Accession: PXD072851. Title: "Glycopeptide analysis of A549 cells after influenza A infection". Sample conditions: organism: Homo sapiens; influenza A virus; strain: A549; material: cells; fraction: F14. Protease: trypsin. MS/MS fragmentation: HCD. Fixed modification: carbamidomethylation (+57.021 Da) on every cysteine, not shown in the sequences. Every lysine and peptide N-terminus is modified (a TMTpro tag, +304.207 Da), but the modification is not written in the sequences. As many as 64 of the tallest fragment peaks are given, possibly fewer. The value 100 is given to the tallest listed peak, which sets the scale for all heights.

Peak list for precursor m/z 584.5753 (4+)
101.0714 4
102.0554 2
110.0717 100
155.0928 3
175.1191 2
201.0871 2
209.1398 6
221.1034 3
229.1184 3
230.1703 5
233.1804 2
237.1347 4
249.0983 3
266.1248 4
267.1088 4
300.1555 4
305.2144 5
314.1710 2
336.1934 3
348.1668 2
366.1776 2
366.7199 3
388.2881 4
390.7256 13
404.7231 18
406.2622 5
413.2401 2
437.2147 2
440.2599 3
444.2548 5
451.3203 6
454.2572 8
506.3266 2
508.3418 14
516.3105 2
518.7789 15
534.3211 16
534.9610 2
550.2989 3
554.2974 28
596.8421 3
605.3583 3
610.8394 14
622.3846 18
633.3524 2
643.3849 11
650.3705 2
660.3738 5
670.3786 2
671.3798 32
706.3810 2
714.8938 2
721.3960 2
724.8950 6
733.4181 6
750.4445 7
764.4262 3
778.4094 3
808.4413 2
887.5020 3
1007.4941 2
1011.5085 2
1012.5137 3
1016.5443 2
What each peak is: 101.0714 imm. Q, 102.0554 imm. E, 110.0717 imm. H, 201.0871 int. EA, 209.1398 int. HV-CO, 229.1184 int. VE, 237.1347 int. HV, 249.0983 int. EH-H2O, 266.1248 int. QH, 267.1088 int. EH, 300.1555 int. VEA, 305.2144 cleaved tag, 314.1710 int. EAL, 336.1934 b3²⁺, 348.1668 int. HVE-H2O, 366.1776 int. HVE, 404.7231 b4²⁺, 406.2622 b1, 413.2401 int. VEAL, 437.2147 int. HVEA, 444.2548 y5²⁺, 451.3203 y1, 454.2572 b5²⁺, 506.3266 a2, 508.3418 y2, 516.3105 b2-H2O, 518.7789 b6²⁺, 534.3211 b2, 554.2974 b7²⁺, 605.3583 y3-NH3, 610.8394 b8²⁺, 622.3846 y3, 643.3849 a3, 650.3705 y9²⁺, 660.3738 b9²⁺, 671.3798 b3, 706.3810 y10-NH3²⁺, 714.8938 y10²⁺, 724.8950 b10²⁺, 733.4181 y4-NH3, 750.4445 y4, 764.4262 y11²⁺, 808.4413 b4, 887.5020 y5, 1016.5443 y6
Best match: TQHHVEALVEHQNGK (confidence 99%)
Mods: only the fixed ones
Elemental formula: C89[13C]14H165N27[15N]4O30
Error: +1.3 ppm
Backbone bonds with an ion: 14 of 14
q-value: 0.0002